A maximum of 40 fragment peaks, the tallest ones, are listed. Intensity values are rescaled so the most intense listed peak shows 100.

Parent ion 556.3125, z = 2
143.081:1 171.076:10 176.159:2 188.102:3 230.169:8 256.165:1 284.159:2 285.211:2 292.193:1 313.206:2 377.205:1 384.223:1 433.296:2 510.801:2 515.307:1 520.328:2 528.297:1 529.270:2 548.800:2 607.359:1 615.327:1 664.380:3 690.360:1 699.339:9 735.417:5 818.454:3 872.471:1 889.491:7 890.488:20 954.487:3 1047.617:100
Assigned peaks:
230.169 → cleaved tag
735.417 → y6
664.380 → y5
520.328 → y3
433.296 → y2
615.327 → b5-CH4SO
377.205 → b1
528.297 → b4-CH4SO
607.359 → y4
Suggested sequence: [TMT6plex]-M[Oxidation]AGSSGK[TMT6plex] (90%)
Modifications: a TMT 6/10/11-plex tag on the N-terminus, oxidation on M1 and a TMT 6/10/11-plex tag on K7 | Taxon: Nematostella vectensis | Measured neutral mass: 1110.610 Da | Order not fixed by the main ion series: G6-K7

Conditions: The sample originates from Nematostella vectensis. Experimental condition: material: decellularized mesoglea (extracellular matrix). The proteins had been digested by trypsin. The instrument used was Q Exactive.